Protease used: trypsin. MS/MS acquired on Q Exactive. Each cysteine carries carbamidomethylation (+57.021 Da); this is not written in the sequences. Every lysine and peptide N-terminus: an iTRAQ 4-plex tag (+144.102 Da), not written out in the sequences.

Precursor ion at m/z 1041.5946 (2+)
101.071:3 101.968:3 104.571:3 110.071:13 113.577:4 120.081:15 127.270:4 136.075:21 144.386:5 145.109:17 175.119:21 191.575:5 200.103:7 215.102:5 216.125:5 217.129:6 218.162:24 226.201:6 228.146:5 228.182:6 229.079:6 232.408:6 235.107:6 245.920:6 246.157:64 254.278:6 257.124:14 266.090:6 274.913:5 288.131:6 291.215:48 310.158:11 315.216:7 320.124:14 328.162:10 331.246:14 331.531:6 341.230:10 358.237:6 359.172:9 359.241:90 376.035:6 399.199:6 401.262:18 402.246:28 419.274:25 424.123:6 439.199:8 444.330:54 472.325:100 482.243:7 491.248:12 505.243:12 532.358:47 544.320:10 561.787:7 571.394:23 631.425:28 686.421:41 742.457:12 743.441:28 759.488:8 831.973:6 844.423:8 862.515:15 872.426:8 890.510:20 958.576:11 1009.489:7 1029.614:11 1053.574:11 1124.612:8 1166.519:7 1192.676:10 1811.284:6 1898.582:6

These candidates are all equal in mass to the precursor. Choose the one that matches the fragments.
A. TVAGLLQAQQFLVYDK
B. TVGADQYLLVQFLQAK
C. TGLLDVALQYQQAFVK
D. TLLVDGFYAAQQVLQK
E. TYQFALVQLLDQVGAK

(D)
b and y ions with a match: 2 for A, 3 for B, 4 for C, 17 for D and 3 for E.

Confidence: firm, 99%
Explained peaks: immonium Q at 101.071; immonium F at 120.081; immonium Y at 136.075; intact tag at 145.109; int AQ at 200.103; int VD at 215.102; a1 at 218.162; int YA at 235.107; b1 at 246.157; int QQ at 257.124; y1 at 291.215; int DGF at 320.124; int AQQ at 328.162; a2 at 331.246; b2-H2O at 341.230; b2 at 359.241; int AAQQ at 399.199; y2-H2O at 401.262; y2-NH3 at 402.246; y2 at 419.274; int GFYA at 439.199; a3 at 444.330; b3 at 472.325; y3 at 532.358; b4 at 571.394; y4 at 631.425; b5 at 686.421; y5-NH3 at 742.457; b6 at 743.441; y5 at 759.488; a7 at 862.515; b7 at 890.510; y7 at 958.576; y8 at 1029.614; b8 at 1053.574; b9 at 1124.612; y9 at 1192.676